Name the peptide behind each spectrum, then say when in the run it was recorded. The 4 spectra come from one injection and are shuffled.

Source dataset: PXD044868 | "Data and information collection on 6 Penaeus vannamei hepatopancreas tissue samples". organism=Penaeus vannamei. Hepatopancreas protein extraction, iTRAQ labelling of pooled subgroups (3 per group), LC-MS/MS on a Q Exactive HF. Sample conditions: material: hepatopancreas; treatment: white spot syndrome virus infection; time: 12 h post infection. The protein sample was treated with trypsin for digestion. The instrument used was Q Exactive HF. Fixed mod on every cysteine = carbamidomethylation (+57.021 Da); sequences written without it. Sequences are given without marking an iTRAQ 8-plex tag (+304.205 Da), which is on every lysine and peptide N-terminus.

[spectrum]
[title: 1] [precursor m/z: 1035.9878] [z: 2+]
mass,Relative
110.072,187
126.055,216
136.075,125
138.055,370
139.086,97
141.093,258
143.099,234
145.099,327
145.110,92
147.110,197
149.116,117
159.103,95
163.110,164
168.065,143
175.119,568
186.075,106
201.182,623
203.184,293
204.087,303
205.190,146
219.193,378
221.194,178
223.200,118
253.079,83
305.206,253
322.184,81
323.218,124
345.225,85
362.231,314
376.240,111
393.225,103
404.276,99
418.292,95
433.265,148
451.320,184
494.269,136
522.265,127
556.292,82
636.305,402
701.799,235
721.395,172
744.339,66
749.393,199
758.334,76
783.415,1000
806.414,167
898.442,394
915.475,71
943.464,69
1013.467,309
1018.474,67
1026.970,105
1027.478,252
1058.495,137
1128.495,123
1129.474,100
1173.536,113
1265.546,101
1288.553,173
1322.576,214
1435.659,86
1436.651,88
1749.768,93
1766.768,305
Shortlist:
1. GCNLGHDDDGGLYAFR (prob. 99%)
Ion assignments: 175.119 -> y1 +R, 322.184 -> y2 +F, 393.225 -> y3 +A, 556.292 -> y4 +Y, 783.415 -> y7 +GGL, 898.442 -> y8 +D, 1013.467 -> y9 +D, 1128.495 -> y10 +D, 1265.546 -> y11 +H, 1322.576 -> y12 +G, 1435.659 -> y13 +L, 362.231 -> b1 +G, 522.265 -> b2 +C, 636.305 -> b3 +N, 749.393 -> b4 +L, 806.414 -> b5 +G, 943.464 -> b6 +H, 1058.495 -> b7 +D, 1173.536 -> b8 +D, 1288.553 -> b9 +D, 701.799 -> b11^2+ +GG, 758.334 -> b12^2+ +L, 1749.768 -> b14 +YA, 494.269 -> a2, 721.395 -> a4, 915.475 -> a6, 1026.970 -> parent-18^2+, 1027.478 -> parent-17^2+, 110.072 -> immonium H, 136.075 -> immonium Y, 1436.651 -> y13 isotope
Elution time: 36.3 minutes

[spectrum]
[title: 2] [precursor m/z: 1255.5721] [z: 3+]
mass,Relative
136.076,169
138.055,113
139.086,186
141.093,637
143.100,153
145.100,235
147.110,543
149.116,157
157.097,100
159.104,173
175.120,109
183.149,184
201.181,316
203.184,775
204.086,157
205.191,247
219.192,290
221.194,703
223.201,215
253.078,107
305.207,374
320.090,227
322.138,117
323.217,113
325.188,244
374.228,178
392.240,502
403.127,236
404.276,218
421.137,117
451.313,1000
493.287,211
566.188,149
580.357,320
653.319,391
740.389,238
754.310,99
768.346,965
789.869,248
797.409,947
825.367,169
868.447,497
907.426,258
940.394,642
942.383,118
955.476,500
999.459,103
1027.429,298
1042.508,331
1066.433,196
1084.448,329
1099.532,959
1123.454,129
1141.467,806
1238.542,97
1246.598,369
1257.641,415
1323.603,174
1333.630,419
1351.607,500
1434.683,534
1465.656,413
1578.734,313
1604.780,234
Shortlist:
1. STCN[Deamidated]GDSGGPLNLNGM[Oxidation]TYGITSFGSSAGCEK (prob. 99%)
Ion assignments: 451.313 -> y1 +K, 580.357 -> y2 +E, 740.389 -> y3 +C, 797.409 -> y4 +G, 868.447 -> y5 +A, 955.476 -> y6 +S, 1042.508 -> y7 +S, 1099.532 -> y8 +G, 1246.598 -> y9 +F, 1333.630 -> y10 +S, 1434.683 -> y11 +T, 1604.780 -> y13 +GI, 392.240 -> b1 +S, 493.287 -> b2 +T, 653.319 -> b3 +C, 768.346 -> b4 +N[Deamidated], 825.367 -> b5 +G, 940.394 -> b6 +D, 1027.429 -> b7 +S, 1084.448 -> b8 +G, 1141.467 -> b9 +G, 1351.607 -> b11 +PL, 1465.656 -> b12 +N, 1578.734 -> b13 +L, 999.459 -> y16-18^2+, 1066.433 -> b8-18, 1123.454 -> b9-18, 1323.603 -> a11, 322.138 -> TYG internal, 325.188 -> PLN internal, 136.076 -> immonium Y
Elution time: 45.5 minutes

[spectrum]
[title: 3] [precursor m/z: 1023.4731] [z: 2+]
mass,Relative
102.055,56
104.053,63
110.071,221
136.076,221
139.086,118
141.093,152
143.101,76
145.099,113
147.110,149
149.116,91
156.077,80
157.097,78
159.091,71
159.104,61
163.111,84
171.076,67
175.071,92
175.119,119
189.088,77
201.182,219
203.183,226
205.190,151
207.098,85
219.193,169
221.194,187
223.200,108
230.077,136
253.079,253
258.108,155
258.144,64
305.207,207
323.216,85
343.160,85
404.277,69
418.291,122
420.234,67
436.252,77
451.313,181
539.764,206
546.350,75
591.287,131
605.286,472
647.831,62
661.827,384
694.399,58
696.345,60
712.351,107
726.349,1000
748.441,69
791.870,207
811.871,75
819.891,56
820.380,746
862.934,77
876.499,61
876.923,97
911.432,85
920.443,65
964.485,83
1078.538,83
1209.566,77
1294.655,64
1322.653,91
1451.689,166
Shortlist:
1. MNREENMLEMGLSST (prob. 90%)
Ion assignments: 207.098 -> y2 +ST, 436.252 -> b1 +M, 964.485 -> b5, 1209.566 -> b7 +NM, 605.286 -> b7^2+, 1322.653 -> b8 +L, 661.827 -> b8^2+, 1451.689 -> b9 +E, 726.349 -> b9^2+, 791.870 -> b10^2+ +M, 820.380 -> b11^2+ +G, 876.923 -> b12^2+ +L, 920.443 -> b13^2+ +S, 102.055 -> y1-18, 189.088 -> y2-18, 811.871 -> b11-17^2+, 911.432 -> b13-18^2+, 1294.655 -> a8, 175.071 -> SS internal, 258.144 -> GLS internal, 104.053 -> immonium M
Elution time: 46.9 minutes

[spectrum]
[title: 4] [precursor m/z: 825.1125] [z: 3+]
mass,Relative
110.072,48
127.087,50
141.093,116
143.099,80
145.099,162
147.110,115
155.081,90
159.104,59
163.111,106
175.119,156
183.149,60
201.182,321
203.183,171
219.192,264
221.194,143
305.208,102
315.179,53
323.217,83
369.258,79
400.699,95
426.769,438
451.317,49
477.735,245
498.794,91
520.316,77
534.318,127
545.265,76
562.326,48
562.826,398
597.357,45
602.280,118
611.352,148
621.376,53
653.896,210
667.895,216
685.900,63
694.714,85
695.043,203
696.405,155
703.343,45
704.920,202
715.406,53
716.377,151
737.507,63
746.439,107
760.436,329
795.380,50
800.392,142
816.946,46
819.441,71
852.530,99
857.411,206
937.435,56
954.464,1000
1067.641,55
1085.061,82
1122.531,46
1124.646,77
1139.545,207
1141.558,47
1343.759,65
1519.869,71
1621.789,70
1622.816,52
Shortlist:
1. KDGSAGPIGQPGPTGPSGER (prob. 99%)
Ion assignments: 175.119 -> y1 +R, 545.265 -> y5, 602.280 -> y6 +G, 703.343 -> y7 +T, 800.392 -> y8 +P, 400.699 -> y8^2+, 857.411 -> y9 +G, 954.464 -> y10 +P, 477.735 -> y10^2+, 1139.545 -> y12 +GQ, 1621.789 -> y18, 737.507 -> b1 +K, 369.258 -> b1^2+, 852.530 -> b2 +D, 426.769 -> b2^2+, 498.794 -> b4^2+ +GS, 1067.641 -> b5 +A, 534.318 -> b5^2+, 1124.646 -> b6 +G, 562.826 -> b6^2+, 611.352 -> b7^2+ +P, 667.895 -> b8^2+ +I, 696.405 -> b9^2+ +G, 1519.869 -> b10 +Q, 760.436 -> b10^2+, 937.435 -> y10-17, 1122.531 -> y12-17, 819.441 -> parent-17^3+, 127.087 -> GP-28 internal, 155.081 -> GP internal
Elution time: 23.7 minutes